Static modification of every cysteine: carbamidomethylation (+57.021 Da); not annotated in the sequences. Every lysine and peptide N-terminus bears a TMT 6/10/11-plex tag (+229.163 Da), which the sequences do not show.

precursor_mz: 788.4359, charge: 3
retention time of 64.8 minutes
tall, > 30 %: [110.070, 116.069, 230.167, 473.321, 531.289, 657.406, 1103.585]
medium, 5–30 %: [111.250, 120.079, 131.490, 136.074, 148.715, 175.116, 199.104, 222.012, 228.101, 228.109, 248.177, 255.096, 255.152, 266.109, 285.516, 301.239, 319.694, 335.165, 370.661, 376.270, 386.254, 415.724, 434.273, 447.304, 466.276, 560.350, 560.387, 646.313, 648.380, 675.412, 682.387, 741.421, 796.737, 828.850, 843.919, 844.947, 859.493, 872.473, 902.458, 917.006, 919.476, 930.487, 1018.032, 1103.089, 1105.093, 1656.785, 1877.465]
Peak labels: 447.304: y2; 560.387: y3; 675.412: y4; 919.476: y6; 682.387: y8++; 859.493: y11++; 917.006: y12++; 1018.032: y14++; 531.289: b3; 646.313: b4; 872.473: b6; 844.947: b11++; 902.458: b12++; 657.406: y4-H2O; 301.239: a1; 230.167: tag ion
Leading candidate: VSN(deam)DIIQSKEDDIKA
Assignment confidence: very strong, 99%
Modified residues: deamidation on N3 | Formula: C94[13C]12H178N21[15N]3O35 | Monoisotopic mass: 2362.3200 Da | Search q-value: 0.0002

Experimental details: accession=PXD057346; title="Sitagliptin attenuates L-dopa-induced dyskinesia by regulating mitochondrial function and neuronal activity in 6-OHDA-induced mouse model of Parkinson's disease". The sample comes from Mus musculus. Experimental condition: run type: fraction series; material: striatum; mixed conditions: vehicle + L-dopa and sitagliptin + L-dopa; fraction: fraction 09. Enzyme: trypsin. The instrument was Orbitrap Exploris 240, and the fragmentation method was HCD.